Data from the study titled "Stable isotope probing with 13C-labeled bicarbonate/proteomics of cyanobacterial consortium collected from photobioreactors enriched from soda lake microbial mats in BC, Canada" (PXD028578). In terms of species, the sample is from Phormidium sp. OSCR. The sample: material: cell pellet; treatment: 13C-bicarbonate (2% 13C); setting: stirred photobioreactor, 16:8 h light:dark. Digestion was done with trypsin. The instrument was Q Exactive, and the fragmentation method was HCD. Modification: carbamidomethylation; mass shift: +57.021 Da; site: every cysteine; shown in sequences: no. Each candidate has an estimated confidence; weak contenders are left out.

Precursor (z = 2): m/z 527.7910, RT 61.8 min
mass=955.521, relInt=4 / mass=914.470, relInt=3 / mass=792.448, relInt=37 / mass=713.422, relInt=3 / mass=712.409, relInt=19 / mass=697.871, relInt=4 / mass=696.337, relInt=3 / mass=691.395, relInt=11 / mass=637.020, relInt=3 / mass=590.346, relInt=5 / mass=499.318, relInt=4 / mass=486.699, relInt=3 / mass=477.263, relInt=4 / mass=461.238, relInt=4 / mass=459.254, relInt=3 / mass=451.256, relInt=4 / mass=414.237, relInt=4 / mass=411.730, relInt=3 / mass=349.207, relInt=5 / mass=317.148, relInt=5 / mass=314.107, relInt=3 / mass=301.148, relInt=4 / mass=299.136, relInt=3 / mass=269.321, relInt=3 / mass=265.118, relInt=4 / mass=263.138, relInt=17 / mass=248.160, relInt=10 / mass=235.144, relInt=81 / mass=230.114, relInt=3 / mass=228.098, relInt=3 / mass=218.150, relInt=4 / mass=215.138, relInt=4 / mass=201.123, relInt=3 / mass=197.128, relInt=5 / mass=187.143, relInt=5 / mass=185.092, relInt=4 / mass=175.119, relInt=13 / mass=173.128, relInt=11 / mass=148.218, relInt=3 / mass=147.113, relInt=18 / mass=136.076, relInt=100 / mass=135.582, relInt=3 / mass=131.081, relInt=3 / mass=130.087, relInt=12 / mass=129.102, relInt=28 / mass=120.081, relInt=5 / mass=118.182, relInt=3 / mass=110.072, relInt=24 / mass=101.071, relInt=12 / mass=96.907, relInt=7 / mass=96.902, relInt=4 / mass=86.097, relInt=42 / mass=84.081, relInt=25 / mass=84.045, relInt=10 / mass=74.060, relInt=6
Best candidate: VYTTLQTTK (near certain, 99%)
PTMs: none
Theoretical neutral mass: 1053.5706 Da
Mass error: -3.0 ppm
Share of listed intensity explained: 73%
Observed mass: 1053.567 Da
Annotated peaks:
mass=955.521, relInt=4, assignment=? / mass=914.470, relInt=3, assignment=? / mass=792.448, relInt=37, assignment=y7 / mass=713.422, relInt=3, assignment=? / mass=712.409, relInt=19, assignment=? / mass=697.871, relInt=4, assignment=? / mass=696.337, relInt=3, assignment=? / mass=691.395, relInt=11, assignment=y6 / mass=637.020, relInt=3, assignment=? / mass=590.346, relInt=5, assignment=y5 / mass=499.318, relInt=4, assignment=? / mass=486.699, relInt=3, assignment=? / mass=477.263, relInt=4, assignment=y4 / mass=461.238, relInt=4, assignment=? / mass=459.254, relInt=3, assignment=y4-18 / mass=451.256, relInt=4, assignment=? / mass=414.237, relInt=4, assignment=? / mass=411.730, relInt=3, assignment=? / mass=349.207, relInt=5, assignment=y3 / mass=317.148, relInt=5, assignment=? / mass=314.107, relInt=3, assignment=? / mass=301.148, relInt=4, assignment=? / mass=299.136, relInt=3, assignment=? / mass=269.321, relInt=3, assignment=? / mass=265.118, relInt=4, assignment=YT internal / mass=263.138, relInt=17, assignment=b2 / mass=248.160, relInt=10, assignment=y2 / mass=235.144, relInt=81, assignment=a2 / mass=230.114, relInt=3, assignment=QT internal / mass=228.098, relInt=3, assignment=? / mass=218.150, relInt=4, assignment=? / mass=215.138, relInt=4, assignment=TL internal / mass=201.123, relInt=3, assignment=? / mass=197.128, relInt=5, assignment=TL-18 internal / mass=187.143, relInt=5, assignment=TL-28 internal / mass=185.092, relInt=4, assignment=? / mass=175.119, relInt=13, assignment=? / mass=173.128, relInt=11, assignment=? / mass=148.218, relInt=3, assignment=? / mass=147.113, relInt=18, assignment=y1 / mass=136.076, relInt=100, assignment=immonium Y / mass=135.582, relInt=3, assignment=? / mass=131.081, relInt=3, assignment=? / mass=130.087, relInt=12, assignment=y1-17 / mass=129.102, relInt=28, assignment=y1-18 / mass=120.081, relInt=5, assignment=? / mass=118.182, relInt=3, assignment=? / mass=110.072, relInt=24, assignment=? / mass=101.071, relInt=12, assignment=immonium Q / mass=96.907, relInt=7, assignment=? / mass=96.902, relInt=4, assignment=? / mass=86.097, relInt=42, assignment=immonium L/I / mass=84.081, relInt=25, assignment=immonium K-17 / mass=84.045, relInt=10, assignment=immonium Q-17 / mass=74.060, relInt=6, assignment=immonium T